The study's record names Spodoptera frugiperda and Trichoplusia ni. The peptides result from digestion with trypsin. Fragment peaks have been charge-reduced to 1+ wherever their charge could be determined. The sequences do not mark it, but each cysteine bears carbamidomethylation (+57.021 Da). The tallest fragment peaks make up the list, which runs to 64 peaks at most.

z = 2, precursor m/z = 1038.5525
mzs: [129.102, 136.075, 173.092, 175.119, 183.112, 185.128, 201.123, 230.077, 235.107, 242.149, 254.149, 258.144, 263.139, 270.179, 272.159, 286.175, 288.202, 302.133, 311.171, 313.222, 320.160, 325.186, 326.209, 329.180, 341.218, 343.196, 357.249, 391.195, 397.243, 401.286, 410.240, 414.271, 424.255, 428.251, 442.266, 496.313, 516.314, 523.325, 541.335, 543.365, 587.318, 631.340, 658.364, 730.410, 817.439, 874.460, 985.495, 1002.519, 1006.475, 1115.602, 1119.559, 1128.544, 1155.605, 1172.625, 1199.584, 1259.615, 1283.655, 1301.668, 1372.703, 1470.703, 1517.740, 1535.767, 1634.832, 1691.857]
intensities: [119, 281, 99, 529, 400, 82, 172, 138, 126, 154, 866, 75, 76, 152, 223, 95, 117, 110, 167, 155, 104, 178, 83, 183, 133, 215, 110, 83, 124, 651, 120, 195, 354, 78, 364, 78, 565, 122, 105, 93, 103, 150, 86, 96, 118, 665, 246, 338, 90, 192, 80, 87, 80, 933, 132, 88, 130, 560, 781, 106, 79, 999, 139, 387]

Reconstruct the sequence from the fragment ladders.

The precursor appears at m/z 1038.5525 with charge 2+; its neutral mass is 2075.090 Da.

Reading the y ions from the C-terminus, with water plus a proton (19.018) as the start:
y1 175.119: +156.101 = R
y2 288.202: +113.083 = L/I
y3 401.286: +113.084 = L/I
y4 516.314: +115.028 = D
y5 631.340: +115.026 = D
y6 730.410: +99.070 = V
y7 817.439: +87.029 = S
y8 874.460: +57.021 = G
y9 1002.519: +128.059 = Q
y10 1115.602: +113.083 = L/I
y11 1172.625: +57.023 = G
y12 1301.668: +129.043 = E
y13 1372.703: +71.035 = A
y14 1535.767: +163.064 = Y
y15 1634.832: +99.065 = V
y16 1691.857: +57.025 = G
Remaining mass between the last y ion and MH+: 384.24 = an open gap

b ions in order from the N-terminus, measured from a proton (1.007):
b2 201.123: +200.116 = a gap that fits L/I + S, or T + V (order open)
b3 272.159: +71.036 = A
b5 442.266: +170.107 = a gap that fits A + V, or G + L/I (order open)
b6 541.335: +99.069 = V

b 272.159 plus y 1691.857 differs from the neutral mass plus two protons by 113.09 = L/I

What the steps support is [200.116 Da]ALGVYAEGLQGSVDDLLR; they leave the rest open. Mass does not tell L from I, so L stands for either.

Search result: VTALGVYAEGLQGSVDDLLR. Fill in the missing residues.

VT weighs 200.116, for the gap of 200.116.
Peptide mass: 2075.090 Da (calculated).

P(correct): 99%
Assignments:
ion	m/z
y1	175.12
y2	288.20
y3	401.29
y4	516.31
y5	631.34
y6	730.41
y7	817.44
y8	874.46
y9	1002.52
y10	1115.60
y11	1172.63
y12	1301.67
y13	1372.70
y14	1535.77
y15	1634.83
y16	1691.86
b2	201.12
b3	272.16
b5	442.27
b6	541.34
y9-NH3	985.50
y11-NH3	1155.61
y12-H2O	1283.66
b2-H2O	183.11
b3-H2O	254.15
b5-H2O	424.26
b6-H2O	523.33
a5	414.27
internal-TA	173.09
internal-AL	185.13
internal-YA	235.11
internal-LQ	242.15
internal-VY	263.14
internal-LGV	270.18
internal-TAL	286.18
internal-SVD	302.13
internal-GVY	320.16
internal-ALGV	341.22
internal-TALG	343.20
internal-GVYA	391.20
imm. Y	136.08